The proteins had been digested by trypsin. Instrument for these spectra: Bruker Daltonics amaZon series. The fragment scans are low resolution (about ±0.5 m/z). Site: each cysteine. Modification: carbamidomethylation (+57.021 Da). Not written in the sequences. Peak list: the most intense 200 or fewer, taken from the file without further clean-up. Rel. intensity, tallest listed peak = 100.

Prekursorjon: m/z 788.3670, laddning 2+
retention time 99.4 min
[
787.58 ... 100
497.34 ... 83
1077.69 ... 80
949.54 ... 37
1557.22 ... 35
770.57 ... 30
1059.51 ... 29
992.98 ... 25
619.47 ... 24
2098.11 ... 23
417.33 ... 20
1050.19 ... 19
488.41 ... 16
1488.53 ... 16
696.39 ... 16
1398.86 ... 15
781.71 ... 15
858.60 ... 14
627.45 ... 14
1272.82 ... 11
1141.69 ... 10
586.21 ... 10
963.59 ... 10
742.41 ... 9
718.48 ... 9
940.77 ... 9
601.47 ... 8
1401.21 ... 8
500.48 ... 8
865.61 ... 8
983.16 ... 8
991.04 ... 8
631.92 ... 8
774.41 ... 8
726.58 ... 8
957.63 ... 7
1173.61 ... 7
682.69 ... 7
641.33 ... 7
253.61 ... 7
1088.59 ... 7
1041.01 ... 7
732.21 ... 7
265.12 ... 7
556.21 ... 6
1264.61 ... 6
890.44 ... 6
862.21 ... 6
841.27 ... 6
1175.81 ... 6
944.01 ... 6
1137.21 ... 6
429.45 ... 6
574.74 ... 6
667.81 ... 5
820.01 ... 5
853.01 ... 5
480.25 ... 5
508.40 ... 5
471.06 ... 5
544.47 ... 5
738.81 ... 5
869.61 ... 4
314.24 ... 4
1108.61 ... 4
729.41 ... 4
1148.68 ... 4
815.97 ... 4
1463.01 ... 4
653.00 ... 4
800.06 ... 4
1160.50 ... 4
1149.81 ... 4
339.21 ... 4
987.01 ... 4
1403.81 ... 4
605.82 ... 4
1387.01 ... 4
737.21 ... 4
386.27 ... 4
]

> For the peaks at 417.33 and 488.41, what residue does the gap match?
Gap of 71.08 observed, consistent with residue mass 71.04 for alanine (A).

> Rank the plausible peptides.
IAENAGACAVMALER
How sure: 0.99

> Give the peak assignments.
1077.69: y10
949.54: y8
619.47: y5
417.33: y3
488.41: y4
696.39: y13++
858.60: b9
627.45: b7
1272.82: b13
1141.69: b12-H2O
718.48: y6
601.47: y5-H2O
631.92: y12++
957.63: b10
1088.59: b11
732.21: y14++
314.24: b3
1148.68: y11

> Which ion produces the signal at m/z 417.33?
What appears at m/z 417.33 is y3, namely the last 3 residues (LER), charge 1+.

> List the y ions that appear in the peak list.
y3, y4, y5, y6, y8, y10, y11, y12, y13 and y14.

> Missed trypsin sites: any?
Count: 0.